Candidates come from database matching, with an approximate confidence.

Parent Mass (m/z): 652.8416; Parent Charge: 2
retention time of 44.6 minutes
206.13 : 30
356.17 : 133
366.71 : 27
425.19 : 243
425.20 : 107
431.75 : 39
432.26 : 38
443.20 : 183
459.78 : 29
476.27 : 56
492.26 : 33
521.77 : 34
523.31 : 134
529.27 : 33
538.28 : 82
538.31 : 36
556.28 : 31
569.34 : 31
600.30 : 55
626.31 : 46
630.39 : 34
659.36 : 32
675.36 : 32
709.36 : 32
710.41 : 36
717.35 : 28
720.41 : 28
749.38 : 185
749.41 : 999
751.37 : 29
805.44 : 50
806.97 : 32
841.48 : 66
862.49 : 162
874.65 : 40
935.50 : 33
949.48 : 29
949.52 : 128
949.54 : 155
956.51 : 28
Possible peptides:
1. C(+39.99)LVSLPEGYKR [40%]
Neutral mass: 1303.669 Da
What each peak is: 356.17 -> b3 | 425.19 -> b4-H2O | 431.75 -> y7²⁺ | 443.20 -> b4 | 523.31 -> y4 | 538.28 -> b5-H2O | 556.28 -> b5 | 749.38 -> y6 | 862.49 -> y7 | 949.52 -> y8

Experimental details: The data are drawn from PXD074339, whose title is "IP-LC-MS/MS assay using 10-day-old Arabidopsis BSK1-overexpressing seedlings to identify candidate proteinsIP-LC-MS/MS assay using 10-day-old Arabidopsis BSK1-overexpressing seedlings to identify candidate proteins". Taxonomy: Arabidopsis thaliana. Seedling proteins extracted in sucrose/Tris buffer, anti-GFP magnetic bead immunoprecipitation, DTT reduction, iodoacetamide alkylation, trypsin digestion; Easy-nLC 1200 coupled to timsTOF Pro LC-MS/MS. Recorded for this sample: material: seedlings; time: 10 days; extract: anti-GFP immunoprecipitation. Proteolysis was carried out with trypsin. How were the spectra acquired? On timsTOF Pro, using CID.